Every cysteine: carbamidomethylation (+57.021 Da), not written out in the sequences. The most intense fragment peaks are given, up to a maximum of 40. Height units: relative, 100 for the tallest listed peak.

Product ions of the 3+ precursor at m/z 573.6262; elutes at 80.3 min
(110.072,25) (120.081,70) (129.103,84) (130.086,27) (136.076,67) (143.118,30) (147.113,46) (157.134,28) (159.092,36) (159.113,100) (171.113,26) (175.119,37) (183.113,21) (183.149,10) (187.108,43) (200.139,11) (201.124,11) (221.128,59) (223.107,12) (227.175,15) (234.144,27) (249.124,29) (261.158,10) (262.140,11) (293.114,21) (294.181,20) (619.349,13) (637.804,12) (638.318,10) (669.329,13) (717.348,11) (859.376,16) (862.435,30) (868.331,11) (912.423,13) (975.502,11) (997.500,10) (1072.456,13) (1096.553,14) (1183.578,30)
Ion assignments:
* 147.113 = y1 +K
* 262.140 = y2 +D
* 619.349 = y5 +PLF
* 997.500 = y8 +D(na)QL
* 1096.553 = y9 +V
* 1183.578 = y10 +S
* 717.348 = y12++ +SY
* 187.108 = b2 +SV
* 859.376 = b8
* 129.103 = y1-H2O
* 130.086 = y1-NH3
* 159.113 = a2
* 261.158 = int. LF
* 120.081 = immonium F
* 136.076 = immonium Y
Candidates:
- SVVSYSVDQLPLFDK and a sodium ion in place of a proton (+21.982 Da), position not fixed by the fragments: 0.90
Taxon: Apis mellifera

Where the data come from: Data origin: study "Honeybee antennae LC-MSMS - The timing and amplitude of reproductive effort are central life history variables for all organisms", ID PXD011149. Sample origin: Apis mellifera. enzyme=trypsin. Data were collected on Q Exactive.